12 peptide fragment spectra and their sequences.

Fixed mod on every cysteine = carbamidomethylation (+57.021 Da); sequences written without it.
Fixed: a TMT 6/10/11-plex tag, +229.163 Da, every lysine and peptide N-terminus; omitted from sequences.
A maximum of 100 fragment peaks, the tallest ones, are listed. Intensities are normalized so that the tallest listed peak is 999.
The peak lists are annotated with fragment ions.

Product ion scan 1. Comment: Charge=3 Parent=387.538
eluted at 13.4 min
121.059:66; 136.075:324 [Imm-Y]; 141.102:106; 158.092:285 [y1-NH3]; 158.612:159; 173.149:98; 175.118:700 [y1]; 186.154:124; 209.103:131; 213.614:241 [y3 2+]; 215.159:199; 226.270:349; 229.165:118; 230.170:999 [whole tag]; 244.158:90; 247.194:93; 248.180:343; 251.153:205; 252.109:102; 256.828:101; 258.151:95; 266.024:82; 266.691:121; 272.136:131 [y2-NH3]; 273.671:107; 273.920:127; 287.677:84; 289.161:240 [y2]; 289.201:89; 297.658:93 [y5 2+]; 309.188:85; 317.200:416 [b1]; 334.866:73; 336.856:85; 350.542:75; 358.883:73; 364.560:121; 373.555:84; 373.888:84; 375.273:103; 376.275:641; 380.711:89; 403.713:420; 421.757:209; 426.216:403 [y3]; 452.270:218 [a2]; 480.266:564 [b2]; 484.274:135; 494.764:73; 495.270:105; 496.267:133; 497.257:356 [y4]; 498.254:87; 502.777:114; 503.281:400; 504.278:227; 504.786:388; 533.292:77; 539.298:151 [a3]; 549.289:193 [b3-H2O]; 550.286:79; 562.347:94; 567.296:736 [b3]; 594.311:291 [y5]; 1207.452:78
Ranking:
#1 SYSPAHNR 0.99
Modified residues: only the fixed ones
Calculated mass: 1159.5937 Da
Matched intensity: 47%
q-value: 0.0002
Protein's organism: Homo sapiens
Order not fixed by the main ion series: none

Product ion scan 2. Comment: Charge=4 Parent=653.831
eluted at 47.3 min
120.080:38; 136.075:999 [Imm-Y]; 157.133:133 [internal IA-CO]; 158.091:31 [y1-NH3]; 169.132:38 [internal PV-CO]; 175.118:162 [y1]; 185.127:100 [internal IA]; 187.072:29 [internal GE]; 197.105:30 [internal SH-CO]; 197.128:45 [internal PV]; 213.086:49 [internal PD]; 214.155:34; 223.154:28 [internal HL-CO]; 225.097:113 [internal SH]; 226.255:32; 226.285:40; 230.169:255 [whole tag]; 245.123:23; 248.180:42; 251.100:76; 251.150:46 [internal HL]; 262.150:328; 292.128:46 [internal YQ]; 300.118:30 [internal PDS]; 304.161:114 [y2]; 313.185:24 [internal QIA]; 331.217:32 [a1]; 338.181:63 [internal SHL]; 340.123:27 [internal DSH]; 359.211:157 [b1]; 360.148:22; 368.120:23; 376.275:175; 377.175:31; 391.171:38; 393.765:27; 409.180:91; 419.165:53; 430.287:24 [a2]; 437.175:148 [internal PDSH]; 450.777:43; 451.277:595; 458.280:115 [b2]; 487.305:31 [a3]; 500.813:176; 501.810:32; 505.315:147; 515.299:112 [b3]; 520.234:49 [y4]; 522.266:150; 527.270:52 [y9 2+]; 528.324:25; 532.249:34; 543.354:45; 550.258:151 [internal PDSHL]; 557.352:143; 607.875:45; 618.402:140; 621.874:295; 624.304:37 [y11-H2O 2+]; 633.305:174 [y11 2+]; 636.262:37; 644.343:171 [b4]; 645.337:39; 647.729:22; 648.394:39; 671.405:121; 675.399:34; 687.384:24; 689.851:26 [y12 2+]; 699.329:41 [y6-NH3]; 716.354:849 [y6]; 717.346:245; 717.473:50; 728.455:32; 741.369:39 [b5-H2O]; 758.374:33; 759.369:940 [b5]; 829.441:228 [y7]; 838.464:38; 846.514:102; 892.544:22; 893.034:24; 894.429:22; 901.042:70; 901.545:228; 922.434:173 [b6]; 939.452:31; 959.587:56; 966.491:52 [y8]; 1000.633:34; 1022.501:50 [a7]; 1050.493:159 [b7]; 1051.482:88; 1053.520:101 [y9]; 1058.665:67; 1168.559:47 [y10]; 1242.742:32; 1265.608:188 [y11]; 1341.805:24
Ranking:
#1 EVGEDYQIAIPDSHLPVSEER 0.99
Modified residues: only the fixed ones
Calculated mass: 2611.2969 Da
Matched intensity: 59%
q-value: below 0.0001
Protein's organism: Homo sapiens
Order not fixed by the main ion series: I8-A9, P16-V17, S18-E19

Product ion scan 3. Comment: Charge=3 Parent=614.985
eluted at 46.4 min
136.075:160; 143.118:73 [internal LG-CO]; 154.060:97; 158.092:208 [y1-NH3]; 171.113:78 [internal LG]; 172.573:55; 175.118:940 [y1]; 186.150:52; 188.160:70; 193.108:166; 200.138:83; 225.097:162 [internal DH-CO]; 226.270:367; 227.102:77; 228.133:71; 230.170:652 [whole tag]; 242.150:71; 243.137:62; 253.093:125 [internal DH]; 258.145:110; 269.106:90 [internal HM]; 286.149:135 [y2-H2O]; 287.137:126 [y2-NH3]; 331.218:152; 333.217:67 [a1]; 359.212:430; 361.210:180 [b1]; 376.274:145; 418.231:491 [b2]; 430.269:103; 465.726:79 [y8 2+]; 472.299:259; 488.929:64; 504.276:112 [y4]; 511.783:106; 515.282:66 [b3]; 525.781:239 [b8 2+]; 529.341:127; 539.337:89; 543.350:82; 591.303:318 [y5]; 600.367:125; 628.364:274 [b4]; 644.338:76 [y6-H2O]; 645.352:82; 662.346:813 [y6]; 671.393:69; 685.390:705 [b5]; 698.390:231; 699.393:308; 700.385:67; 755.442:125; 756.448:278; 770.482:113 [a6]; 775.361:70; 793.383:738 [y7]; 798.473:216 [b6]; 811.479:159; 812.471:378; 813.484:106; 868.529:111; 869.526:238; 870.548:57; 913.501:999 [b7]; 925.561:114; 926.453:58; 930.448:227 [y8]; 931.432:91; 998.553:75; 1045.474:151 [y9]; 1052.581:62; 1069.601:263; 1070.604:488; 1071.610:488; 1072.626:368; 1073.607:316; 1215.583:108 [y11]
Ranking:
#1 MGPLGLDHMASSIER 0.99
Modified residues: only the fixed ones
Calculated mass: 1841.9331 Da
Matched intensity: 53%
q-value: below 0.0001
Protein's organism: Homo sapiens
Order not fixed by the main ion series: S12-E14

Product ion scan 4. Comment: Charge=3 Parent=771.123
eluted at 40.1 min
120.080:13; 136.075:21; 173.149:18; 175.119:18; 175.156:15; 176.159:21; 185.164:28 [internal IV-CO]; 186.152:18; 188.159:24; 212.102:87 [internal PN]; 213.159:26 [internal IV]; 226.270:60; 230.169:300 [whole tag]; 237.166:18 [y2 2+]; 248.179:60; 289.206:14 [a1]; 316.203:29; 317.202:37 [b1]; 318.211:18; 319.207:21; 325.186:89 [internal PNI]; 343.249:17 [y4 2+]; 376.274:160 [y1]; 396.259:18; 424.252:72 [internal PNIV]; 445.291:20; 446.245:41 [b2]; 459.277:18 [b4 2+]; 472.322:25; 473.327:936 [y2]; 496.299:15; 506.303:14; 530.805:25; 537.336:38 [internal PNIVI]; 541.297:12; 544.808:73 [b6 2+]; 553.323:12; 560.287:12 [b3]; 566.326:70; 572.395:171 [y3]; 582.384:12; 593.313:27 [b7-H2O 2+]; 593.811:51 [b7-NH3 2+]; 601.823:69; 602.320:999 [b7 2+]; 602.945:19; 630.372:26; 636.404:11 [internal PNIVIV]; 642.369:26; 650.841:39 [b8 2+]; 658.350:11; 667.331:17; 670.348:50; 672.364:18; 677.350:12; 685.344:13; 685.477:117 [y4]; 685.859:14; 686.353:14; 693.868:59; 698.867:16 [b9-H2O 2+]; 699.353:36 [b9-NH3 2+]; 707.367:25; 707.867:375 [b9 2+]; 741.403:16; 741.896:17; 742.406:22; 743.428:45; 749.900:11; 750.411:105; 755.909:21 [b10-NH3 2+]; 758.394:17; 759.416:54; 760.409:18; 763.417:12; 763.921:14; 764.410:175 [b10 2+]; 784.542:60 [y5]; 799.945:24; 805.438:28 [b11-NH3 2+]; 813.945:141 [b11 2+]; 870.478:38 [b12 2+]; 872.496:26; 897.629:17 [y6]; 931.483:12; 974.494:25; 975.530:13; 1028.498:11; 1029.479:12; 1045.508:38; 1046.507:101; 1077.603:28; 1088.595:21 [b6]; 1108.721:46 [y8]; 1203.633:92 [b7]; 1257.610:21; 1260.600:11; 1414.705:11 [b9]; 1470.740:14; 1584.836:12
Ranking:
#1 SENKGNDPNIVIVPK 0.99
Modified residues: only the fixed ones
Calculated mass: 2310.3516 Da
Matched intensity: 74%
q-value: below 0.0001
Protein's organism: Homo sapiens
Order not fixed by the main ion series: G5-N6

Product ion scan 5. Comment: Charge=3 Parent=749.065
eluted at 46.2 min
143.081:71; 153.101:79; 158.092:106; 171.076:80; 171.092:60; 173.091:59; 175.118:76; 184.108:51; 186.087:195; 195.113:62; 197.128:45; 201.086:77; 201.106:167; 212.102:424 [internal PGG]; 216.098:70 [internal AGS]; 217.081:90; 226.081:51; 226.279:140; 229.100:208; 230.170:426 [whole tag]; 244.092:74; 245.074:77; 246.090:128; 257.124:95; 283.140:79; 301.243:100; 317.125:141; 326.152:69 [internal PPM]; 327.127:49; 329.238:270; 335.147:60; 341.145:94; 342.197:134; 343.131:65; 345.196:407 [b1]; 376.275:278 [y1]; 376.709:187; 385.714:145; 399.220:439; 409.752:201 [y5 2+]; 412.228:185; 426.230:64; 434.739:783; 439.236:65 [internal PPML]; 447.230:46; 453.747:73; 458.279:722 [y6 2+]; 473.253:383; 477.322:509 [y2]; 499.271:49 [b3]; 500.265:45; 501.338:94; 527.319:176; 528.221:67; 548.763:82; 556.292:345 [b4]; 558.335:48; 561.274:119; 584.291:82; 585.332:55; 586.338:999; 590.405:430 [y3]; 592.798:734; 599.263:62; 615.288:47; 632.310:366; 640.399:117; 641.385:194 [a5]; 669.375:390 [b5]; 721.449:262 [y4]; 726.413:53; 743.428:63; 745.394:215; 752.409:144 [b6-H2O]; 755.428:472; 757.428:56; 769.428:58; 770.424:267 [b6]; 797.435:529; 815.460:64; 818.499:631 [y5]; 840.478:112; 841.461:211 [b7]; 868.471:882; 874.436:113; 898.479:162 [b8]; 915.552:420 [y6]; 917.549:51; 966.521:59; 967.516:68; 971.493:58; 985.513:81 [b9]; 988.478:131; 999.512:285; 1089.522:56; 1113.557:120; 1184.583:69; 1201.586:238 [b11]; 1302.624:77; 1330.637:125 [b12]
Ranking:
#1 DPGGITAGSTDEPPMLTK 0.99
Modified residues: only the fixed ones
Calculated mass: 2244.1713 Da
Matched intensity: 37%
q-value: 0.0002
Protein's organism: Homo sapiens
Order not fixed by the main ion series: P2-G3, T10-D11

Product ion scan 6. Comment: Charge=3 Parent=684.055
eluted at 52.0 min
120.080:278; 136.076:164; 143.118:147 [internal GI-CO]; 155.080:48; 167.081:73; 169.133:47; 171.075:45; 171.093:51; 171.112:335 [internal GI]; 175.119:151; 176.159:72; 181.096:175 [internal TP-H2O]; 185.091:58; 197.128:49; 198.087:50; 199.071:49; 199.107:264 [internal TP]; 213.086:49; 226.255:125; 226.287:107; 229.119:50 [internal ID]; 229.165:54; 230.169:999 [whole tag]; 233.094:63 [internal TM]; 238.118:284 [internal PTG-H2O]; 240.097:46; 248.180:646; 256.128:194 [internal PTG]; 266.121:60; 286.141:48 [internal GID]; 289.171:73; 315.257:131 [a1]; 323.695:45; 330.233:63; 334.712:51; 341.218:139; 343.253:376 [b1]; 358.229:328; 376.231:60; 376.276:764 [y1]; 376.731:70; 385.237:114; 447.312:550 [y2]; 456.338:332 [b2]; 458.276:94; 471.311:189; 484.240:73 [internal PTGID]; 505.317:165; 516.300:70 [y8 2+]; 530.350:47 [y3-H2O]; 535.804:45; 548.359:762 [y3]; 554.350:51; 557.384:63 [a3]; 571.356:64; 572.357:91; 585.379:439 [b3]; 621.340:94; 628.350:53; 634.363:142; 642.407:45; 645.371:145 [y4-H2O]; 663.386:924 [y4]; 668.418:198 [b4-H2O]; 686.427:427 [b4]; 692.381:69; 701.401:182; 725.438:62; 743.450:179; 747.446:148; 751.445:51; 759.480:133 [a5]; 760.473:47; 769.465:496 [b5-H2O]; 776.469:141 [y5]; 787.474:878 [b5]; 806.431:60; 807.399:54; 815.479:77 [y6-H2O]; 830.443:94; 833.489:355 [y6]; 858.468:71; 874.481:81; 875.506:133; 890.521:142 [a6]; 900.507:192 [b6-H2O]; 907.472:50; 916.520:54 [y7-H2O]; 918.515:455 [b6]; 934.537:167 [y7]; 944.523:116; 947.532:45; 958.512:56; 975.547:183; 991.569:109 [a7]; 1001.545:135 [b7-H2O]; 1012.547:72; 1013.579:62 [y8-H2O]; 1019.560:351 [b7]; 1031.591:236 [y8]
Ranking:
#1 ILETTMTPTGIDTAK 0.99
Modified residues: only the fixed ones
Calculated mass: 2049.1433 Da
Matched intensity: 67%
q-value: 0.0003
Protein's organism: Homo sapiens
Order not fixed by the main ion series: none

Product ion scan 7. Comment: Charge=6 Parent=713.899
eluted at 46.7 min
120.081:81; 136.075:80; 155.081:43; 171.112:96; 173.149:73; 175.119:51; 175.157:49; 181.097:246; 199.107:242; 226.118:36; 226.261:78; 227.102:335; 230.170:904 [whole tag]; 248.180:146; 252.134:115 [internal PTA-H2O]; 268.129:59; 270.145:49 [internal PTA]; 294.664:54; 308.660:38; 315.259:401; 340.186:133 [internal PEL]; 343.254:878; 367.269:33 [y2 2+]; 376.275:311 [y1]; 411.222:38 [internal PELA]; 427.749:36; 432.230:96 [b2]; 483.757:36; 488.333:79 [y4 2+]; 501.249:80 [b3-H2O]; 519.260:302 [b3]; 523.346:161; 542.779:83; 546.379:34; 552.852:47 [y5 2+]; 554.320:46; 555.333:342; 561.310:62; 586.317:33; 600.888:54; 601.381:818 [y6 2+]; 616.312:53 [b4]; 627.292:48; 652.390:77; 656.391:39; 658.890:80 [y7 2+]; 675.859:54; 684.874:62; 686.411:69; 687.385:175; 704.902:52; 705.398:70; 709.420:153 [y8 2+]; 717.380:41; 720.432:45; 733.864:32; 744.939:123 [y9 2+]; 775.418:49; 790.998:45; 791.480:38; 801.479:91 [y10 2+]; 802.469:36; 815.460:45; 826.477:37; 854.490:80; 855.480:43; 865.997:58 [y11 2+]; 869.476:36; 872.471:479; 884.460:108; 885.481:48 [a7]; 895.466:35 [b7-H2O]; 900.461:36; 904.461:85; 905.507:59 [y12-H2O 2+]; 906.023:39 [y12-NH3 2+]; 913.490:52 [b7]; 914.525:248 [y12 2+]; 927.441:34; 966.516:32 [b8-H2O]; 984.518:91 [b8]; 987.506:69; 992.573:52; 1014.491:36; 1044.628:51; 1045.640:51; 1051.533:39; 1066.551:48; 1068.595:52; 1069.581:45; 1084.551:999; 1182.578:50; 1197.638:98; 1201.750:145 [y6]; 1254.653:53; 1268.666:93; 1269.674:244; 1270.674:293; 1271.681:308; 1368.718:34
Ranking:
#1 SDSPVPTAPTSGGPKPSTASAVPELATDPELEKK 0.99
Modified residues: only the fixed ones
Calculated mass: 4277.3454 Da
Matched intensity: 34%
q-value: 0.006
Protein's organism: Homo sapiens
Order not fixed by the main ion series: S1-D2, V5-T7, P9-V22, L31-E32

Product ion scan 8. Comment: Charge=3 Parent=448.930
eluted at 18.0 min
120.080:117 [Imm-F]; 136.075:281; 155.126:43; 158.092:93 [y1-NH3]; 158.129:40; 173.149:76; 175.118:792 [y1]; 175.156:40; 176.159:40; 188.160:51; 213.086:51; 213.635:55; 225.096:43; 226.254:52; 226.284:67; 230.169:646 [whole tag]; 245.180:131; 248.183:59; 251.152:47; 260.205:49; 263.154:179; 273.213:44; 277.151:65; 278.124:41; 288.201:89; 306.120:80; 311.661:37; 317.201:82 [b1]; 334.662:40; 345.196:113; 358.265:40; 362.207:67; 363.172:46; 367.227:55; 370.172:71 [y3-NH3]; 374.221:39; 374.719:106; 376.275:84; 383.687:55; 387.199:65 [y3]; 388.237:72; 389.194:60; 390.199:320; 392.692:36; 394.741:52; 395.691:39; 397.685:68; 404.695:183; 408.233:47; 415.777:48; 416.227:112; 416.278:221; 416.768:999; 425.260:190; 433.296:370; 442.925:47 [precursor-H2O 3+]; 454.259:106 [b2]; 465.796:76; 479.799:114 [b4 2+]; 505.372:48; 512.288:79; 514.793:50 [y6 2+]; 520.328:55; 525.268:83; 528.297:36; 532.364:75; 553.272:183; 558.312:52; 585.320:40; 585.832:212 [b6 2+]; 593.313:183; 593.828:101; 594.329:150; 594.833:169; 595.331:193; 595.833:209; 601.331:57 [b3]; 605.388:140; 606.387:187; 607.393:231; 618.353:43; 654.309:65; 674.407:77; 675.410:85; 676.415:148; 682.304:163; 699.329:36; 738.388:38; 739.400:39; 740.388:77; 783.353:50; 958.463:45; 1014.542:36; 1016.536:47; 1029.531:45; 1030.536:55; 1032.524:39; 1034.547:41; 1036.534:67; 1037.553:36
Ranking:
#1 SHFKPDR 0.90
Modified residues: only the fixed ones
Calculated mass: 1343.7716 Da
Matched intensity: 22%
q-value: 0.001
Protein's organism: Homo sapiens
Order not fixed by the main ion series: P5-D6

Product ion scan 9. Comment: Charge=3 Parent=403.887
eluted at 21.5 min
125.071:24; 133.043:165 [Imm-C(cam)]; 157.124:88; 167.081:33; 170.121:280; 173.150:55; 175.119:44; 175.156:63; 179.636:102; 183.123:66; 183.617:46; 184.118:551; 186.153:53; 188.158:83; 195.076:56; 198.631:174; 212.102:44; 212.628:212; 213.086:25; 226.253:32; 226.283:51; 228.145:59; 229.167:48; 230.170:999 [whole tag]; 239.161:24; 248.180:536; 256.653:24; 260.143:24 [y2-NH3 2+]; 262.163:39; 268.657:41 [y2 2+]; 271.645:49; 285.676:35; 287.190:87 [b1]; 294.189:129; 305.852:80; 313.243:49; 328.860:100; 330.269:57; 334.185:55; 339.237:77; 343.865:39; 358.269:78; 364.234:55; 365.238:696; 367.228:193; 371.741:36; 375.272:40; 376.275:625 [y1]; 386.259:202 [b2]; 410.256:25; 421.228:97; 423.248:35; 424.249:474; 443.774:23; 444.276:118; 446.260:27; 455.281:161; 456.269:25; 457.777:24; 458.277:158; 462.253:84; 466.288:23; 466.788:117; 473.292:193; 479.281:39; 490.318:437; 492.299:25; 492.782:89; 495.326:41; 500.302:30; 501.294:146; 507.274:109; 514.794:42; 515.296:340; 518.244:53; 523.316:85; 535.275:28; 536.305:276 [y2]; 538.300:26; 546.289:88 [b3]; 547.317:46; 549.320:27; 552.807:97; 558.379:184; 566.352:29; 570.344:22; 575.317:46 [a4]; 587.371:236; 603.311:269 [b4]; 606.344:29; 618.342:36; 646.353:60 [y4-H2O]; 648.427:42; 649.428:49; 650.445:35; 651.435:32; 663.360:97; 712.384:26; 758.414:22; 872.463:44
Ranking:
#1 GVCGACK 0.90
Modified residues: only the fixed ones
Calculated mass: 1208.6411 Da
Matched intensity: 25%
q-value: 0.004
Protein's organism: Homo sapiens
Order not fixed by the main ion series: none

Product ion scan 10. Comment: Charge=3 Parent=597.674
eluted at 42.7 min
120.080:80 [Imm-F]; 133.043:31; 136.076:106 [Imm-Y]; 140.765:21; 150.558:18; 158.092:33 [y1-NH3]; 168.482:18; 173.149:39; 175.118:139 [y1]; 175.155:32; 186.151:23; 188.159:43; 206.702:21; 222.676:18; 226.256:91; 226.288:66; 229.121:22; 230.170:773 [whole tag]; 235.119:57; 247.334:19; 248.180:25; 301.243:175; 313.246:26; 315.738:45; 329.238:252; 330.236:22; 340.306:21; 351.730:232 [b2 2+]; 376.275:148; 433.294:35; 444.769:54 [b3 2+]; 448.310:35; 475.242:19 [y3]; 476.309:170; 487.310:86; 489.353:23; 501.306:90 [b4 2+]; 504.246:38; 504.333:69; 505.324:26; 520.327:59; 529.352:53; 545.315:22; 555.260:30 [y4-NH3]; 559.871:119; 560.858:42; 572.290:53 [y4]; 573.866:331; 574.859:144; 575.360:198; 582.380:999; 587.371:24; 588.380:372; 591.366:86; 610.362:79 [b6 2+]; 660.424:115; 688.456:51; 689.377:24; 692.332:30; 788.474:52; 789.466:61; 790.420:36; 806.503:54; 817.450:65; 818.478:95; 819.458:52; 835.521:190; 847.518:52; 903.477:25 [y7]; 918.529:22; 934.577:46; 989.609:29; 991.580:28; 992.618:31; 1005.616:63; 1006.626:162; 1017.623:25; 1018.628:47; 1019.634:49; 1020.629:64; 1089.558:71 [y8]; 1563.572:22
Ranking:
#1 KDWLFAPHYR 0.90
Modified residues: only the fixed ones
Calculated mass: 1790.0034 Da
Matched intensity: 24%
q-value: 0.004
Protein's organism: Homo sapiens
Order not fixed by the main ion series: K1-D2, F5-A6, H8-Y9

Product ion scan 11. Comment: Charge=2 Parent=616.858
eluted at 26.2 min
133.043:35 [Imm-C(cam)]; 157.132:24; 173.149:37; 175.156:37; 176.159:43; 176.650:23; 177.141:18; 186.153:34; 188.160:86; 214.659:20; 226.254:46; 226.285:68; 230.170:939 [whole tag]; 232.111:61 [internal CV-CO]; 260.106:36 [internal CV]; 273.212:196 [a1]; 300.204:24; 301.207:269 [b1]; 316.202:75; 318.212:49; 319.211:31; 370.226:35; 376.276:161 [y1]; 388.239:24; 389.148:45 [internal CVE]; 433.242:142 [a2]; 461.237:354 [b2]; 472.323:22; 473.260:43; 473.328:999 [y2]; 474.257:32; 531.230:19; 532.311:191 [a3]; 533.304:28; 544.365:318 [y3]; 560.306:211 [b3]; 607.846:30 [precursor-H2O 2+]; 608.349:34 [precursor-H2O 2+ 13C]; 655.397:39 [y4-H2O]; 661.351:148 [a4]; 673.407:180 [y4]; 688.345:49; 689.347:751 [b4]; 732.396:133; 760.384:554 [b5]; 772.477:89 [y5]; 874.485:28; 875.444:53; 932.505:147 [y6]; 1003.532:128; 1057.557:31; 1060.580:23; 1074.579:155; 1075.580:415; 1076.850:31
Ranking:
#1 ACVEAPK 0.99
Modified residues: only the fixed ones
Calculated mass: 1231.7000 Da
Matched intensity: 76%
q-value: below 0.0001
Protein's organism: Homo sapiens
Order not fixed by the main ion series: none

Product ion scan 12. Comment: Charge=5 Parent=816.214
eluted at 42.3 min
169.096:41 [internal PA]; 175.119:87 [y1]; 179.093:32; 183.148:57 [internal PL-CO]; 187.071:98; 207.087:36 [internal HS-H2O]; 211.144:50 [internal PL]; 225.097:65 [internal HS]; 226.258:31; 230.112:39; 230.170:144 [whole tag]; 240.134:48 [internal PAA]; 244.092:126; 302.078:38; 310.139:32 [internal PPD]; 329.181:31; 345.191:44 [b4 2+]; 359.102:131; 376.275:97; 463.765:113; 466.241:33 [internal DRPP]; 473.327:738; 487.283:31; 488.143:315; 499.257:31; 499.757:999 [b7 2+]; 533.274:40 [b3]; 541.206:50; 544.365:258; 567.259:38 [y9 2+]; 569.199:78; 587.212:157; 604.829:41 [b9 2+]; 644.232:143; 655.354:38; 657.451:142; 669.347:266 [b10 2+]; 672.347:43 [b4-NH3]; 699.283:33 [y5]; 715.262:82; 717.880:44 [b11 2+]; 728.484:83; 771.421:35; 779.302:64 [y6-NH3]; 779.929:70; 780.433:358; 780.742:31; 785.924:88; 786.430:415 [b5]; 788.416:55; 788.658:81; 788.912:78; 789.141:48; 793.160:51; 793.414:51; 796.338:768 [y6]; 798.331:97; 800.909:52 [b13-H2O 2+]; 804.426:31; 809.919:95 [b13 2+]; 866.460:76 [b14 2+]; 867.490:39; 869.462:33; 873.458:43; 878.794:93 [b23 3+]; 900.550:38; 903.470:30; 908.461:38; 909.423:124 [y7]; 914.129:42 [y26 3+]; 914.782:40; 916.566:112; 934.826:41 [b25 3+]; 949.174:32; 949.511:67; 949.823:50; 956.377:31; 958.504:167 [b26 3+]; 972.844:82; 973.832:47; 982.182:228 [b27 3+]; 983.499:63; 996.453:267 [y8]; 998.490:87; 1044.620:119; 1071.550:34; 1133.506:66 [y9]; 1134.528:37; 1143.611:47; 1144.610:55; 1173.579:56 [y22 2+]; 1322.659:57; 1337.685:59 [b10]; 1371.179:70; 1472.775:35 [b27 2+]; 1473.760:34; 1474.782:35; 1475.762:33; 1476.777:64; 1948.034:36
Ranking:
#1 TSDRPPDPLEPPSLPAERPGPPTPAAAHSIPYNSCR 0.99
Modified residues: only the fixed ones
Calculated mass: 4076.0377 Da
Matched intensity: 47%
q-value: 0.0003
Protein's organism: Homo sapiens
Order not fixed by the main ion series: T1-D3, P6-D7, P8-L9, P12-S13, P15-T23, P24-A25, Y32-C35

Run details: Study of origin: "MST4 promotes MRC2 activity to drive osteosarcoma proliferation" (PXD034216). Material from Homo sapiens was analysed. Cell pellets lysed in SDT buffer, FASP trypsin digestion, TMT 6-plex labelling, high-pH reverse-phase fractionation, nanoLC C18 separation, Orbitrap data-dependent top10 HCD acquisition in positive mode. Experimental condition: strain: SaOS-2; material: osteosarcoma cells; tmt mix: MST4 overexpression and empty vector control, three replicates each. The digesting enzyme was trypsin. The spectra come from Orbitrap Fusion, and fragmentation was by HCD.